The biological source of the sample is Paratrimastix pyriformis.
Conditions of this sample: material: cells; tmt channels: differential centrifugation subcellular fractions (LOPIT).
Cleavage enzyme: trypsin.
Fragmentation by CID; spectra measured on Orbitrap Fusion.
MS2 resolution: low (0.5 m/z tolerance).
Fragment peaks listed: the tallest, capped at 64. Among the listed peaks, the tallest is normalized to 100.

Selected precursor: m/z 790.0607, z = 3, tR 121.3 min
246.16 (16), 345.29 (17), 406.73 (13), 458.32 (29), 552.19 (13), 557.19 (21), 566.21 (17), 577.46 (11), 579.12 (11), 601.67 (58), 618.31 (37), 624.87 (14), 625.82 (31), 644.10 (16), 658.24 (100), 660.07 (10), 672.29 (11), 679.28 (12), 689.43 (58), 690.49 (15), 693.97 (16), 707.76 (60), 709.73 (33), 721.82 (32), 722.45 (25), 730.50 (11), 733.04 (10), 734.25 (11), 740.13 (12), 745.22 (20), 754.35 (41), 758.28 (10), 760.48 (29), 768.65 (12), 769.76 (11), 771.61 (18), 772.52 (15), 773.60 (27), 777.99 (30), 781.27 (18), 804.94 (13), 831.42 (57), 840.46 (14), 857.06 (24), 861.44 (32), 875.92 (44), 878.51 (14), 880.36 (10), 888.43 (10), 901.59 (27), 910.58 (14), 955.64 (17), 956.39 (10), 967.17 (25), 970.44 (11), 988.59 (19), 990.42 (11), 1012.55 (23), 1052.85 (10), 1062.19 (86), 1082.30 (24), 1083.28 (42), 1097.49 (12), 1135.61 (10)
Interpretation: [TMT6plex]-DLVDTGASFDQETAAC[Carbamidomethyl]LVAR
P(correct): 99%
Next best: -
Formula: C97[13C]4H163N26[15N]O36S
Calculated monoisotopic mass: 2367.1579 Da
Precursor mass error: +1.0 ppm
Cleavages seen: 12 of 19
Ions assigned:
ion	m/z
y2	246.16
y3 or b1	345.29
y4 or b2	458.32
y5	618.31
b10 2+	625.82
b4 or y6-NH3	672.29
y6	689.43
y6 13C	690.49
y13 2+	734.25
b12 2+	754.35
y7	760.48
b5	773.60
b13 2+	804.94
b14-H2O 2+	831.42
y8	861.44
b15 2+	875.92
b7	901.59
y18 2+ or b16 2+	956.39
b8	988.59
y9	990.42
y19 2+ or b17 2+	1012.55
b18 2+	1062.19
b19 2+	1097.49
b9	1135.61